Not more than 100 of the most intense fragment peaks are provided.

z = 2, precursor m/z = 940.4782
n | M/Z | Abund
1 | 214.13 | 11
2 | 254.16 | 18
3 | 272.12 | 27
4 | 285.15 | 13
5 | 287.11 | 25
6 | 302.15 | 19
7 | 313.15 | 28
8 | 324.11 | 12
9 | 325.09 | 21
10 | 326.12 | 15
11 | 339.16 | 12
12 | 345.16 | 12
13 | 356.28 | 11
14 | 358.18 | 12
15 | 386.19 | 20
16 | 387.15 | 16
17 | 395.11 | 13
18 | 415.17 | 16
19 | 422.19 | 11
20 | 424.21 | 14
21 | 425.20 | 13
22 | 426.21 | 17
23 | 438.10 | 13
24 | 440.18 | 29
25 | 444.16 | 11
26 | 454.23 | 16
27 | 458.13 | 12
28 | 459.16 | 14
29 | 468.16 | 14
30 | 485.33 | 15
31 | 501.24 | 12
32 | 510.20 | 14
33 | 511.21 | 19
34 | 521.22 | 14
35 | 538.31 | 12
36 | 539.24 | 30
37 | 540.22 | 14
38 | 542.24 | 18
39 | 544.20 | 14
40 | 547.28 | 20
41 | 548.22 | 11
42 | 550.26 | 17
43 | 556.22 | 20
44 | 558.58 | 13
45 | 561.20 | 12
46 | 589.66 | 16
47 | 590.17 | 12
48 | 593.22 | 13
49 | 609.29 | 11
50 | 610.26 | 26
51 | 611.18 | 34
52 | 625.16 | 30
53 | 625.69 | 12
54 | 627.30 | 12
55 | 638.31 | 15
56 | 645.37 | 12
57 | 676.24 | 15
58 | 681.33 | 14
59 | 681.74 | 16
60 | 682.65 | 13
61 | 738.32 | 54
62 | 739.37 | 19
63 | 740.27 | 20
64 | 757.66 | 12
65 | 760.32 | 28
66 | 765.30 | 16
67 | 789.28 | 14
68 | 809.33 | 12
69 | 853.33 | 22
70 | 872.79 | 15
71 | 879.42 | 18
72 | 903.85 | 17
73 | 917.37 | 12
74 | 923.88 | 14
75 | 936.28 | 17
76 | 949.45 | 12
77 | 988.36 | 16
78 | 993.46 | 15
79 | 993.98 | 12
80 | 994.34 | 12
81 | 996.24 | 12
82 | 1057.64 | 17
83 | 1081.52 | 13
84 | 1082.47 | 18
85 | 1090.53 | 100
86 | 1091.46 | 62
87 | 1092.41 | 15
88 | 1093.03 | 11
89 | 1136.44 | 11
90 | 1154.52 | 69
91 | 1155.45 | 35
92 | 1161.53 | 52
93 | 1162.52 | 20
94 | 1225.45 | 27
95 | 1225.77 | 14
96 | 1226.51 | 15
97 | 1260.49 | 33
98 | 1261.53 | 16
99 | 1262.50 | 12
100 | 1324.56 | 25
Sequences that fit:
1. GITANVVAPGFIETDM(ox)TK	0.99
Theoretical neutral mass: 1878.9397 Da | Error: +1.1 ppm | Intensity explained: 25% | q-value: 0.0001 | Order taken from the database: G1-T3, A4-V6, P9-F11, M16-K18
Peak assignments: y3 (395.11), y4 (510.20), y5 (611.18), y6 (740.27), y7 (853.33), y10 (1154.52), y11 (1225.45), y12 (1324.56), b3 (272.12), b6 (556.22), y5-H2O (593.22), y10-H2O (1136.44), b3-H2O (254.16), b4-H2O (325.09), b5-NH3 (440.18), b6-H2O (538.31), b6-NH3 (539.24), b7-NH3 (638.31), a7 (627.30), b6-NH3 iso1 (540.22), y10 iso1 (1155.45)

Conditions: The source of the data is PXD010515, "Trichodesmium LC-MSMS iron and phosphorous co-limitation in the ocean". Source organism: Trichodesmium erythraeum IMS101. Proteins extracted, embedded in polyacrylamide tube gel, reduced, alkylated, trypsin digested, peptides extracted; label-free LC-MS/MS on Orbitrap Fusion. The protease here was trypsin. What were the spectra measured on? Orbitrap Fusion. Expect fragment mass errors of up to 0.5 m/z.